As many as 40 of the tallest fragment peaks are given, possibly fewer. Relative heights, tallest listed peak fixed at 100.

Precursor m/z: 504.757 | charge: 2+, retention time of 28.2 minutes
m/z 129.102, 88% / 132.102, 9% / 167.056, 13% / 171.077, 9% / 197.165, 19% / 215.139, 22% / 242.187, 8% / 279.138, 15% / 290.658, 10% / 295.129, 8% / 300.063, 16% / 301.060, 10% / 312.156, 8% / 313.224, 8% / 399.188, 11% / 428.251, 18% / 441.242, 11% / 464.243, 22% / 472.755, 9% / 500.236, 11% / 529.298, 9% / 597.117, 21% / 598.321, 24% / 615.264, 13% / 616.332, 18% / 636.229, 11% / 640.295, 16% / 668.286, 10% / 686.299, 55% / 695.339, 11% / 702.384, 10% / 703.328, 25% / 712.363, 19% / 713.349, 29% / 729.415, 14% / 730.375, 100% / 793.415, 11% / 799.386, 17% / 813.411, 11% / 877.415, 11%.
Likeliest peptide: KIADTSNM[+15.9949]L, 99%
PTMs: oxidation on M8; Calculated monoisotopic mass: 1007.4957 Da; Share of listed intensity explained: 45%; From protein: Sister chromatid cohesion protein DCC1 (DSCC1, Q9BVC3); Species: Homo sapiens; Neutral mass: 1007.499 Da
Peaks accounted for: 132.10 = y1, 215.14 = y2-64, 242.19 = b2, 279.14 = y2, 313.22 = b3, 428.25 = b4, 472.76 = parent-64^2, 529.30 = b5, 598.32 = b6-18, 616.33 = b6, 702.38 = a7, 703.33 = y7-64, 712.36 = b7-18, 713.35 = b7-17, 730.38 = b7, 813.41 = b8-64, 877.42 = b8

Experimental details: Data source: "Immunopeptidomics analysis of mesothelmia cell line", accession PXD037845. The material is from Homo sapiens. The samples were not digested with a protease. Instrument: Orbitrap Fusion.